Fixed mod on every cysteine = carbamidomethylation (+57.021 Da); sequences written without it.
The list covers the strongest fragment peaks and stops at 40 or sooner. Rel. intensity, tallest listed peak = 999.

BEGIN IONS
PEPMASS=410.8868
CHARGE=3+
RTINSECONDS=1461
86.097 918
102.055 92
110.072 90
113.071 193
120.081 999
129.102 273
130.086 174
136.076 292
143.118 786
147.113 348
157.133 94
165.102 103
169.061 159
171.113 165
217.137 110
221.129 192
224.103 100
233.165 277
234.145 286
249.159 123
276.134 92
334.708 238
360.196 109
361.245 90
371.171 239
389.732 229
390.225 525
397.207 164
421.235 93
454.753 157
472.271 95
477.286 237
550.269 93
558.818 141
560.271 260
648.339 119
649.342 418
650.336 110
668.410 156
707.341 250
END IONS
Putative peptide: EGTFQGLHTLK
ID confidence: 90%
Mods: none | Chemical formula: C55H87N15O17 | Cleavages seen: 4 of 10 | Residues whose order the peaks leave open: E1-T3, F4-Q5, G6-H8, T9-L10
Peak assignments:
y1: 147.113
y3: 361.245
y6: 668.410
y6^2: 334.708
y8^2: 472.271
y1-H2O: 129.102
y1-NH3: 130.086
y7-H2O^2: 389.732
y7-NH3^2: 390.225
b2-H2O: 169.061
a1: 102.055
internal GL-CO: 143.118
internal GL: 171.113
internal FQ: 276.134
immonium L/I: 86.097
immonium H: 110.072
immonium F: 120.081

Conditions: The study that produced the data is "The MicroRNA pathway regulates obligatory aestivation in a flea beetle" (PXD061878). Origin (species): Psylliodes chrysocephalus. The sample: material: whole body, adult females (pool of 4). The proteins were cleaved with trypsin. Spectra were recorded on Q Exactive using HCD fragmentation.